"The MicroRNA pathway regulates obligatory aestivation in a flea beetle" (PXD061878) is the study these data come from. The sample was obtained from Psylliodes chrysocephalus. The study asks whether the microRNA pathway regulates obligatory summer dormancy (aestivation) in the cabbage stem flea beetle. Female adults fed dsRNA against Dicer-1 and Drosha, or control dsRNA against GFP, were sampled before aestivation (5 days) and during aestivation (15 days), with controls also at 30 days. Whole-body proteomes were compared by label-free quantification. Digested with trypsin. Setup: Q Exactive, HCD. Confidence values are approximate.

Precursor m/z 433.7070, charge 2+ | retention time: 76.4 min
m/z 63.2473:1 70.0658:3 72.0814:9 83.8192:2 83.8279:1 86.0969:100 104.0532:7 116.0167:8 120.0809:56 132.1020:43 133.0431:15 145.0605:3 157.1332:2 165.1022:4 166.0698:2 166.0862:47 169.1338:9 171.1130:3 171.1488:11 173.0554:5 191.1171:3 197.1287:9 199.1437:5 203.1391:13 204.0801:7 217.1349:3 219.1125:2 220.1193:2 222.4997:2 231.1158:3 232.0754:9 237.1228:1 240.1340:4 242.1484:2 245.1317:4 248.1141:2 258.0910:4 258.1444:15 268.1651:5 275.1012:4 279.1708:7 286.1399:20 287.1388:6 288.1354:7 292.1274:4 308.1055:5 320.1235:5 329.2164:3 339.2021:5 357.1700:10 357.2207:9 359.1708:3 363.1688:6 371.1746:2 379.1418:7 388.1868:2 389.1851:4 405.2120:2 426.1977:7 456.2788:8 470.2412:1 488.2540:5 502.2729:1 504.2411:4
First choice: DGLAFC(cam)AL
P(correct): 95%
Theoretical neutral mass: 865.4004 Da; Cleavages seen: 6 of 7; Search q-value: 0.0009; Residues whose order the peaks leave open: D1-G2
What each peak is: y1 = 132.1020, y2 = 203.1391, y3 = 363.1688, b2 = 173.0554, b3 = 286.1399, b4 = 357.1700, b5 = 504.2411, a2 = 145.0605, a3 = 258.1444, internal GL = 171.1130, internal AF-28 = 191.1171, internal C(cam)A-28 = 204.0801, internal AF = 219.1125, internal C(cam)A = 232.0754, internal GLA = 242.1484, internal FC(cam) = 308.1055, internal AFC(cam) = 379.1418, L/I immonium = 86.0969, F immonium = 120.0809, C(cam) immonium = 133.0431